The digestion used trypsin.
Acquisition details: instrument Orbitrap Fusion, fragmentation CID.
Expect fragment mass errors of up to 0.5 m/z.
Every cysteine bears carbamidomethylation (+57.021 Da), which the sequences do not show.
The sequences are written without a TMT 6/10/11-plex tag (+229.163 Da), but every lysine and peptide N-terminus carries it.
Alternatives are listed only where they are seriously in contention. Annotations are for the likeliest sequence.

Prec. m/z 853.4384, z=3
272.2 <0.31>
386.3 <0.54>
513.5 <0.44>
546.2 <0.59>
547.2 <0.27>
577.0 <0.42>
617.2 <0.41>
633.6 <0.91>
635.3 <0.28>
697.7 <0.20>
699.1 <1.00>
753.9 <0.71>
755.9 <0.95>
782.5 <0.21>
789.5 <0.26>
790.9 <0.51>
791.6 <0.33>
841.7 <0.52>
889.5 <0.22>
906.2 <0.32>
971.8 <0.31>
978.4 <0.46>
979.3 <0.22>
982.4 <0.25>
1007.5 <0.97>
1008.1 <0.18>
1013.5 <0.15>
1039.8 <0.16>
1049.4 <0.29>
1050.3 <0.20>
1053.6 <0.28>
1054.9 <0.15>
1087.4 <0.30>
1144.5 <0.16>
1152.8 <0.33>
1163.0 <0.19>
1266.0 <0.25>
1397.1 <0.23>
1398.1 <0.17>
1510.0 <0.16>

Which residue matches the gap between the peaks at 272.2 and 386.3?
The observed gap, 114.1, agrees with the residue mass of asparagine (N), 114.0.

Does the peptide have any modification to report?
Nope.

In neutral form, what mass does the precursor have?
First m/z − 1.00728, then × 3: 2557.293 Da.

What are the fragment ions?
272.2 [y2]; 386.3 [y3]; 513.5 [b3]; 546.2 [y4]; 547.2 [y4 iso1]; 577.0 [b9(2+)]; 617.2 [y5]; 633.6 [b10(2+)]; 699.1 [b11(2+)]; 755.9 [b12(2+)]; 790.9 [b13(2+)]; 906.2 [b15(2+)]; 971.8 [b16(2+)]; 978.4 [y8]; 979.3 [y8 iso1]; 1007.5 [b17(2+)]; 1039.8 [b8]; 1049.4 [y9]; 1050.3 [y9 iso1]; 1087.4 [b18(2+)]; 1144.5 [b19(2+) or y10-18]; 1152.8 [b9]; 1266.0 [b10]; 1510.0 [b12]

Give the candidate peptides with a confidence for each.
LGIPDSNIILMLADDMACNPR [almost certain]

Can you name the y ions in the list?
y2, y3, y4, y5, y8 and y9.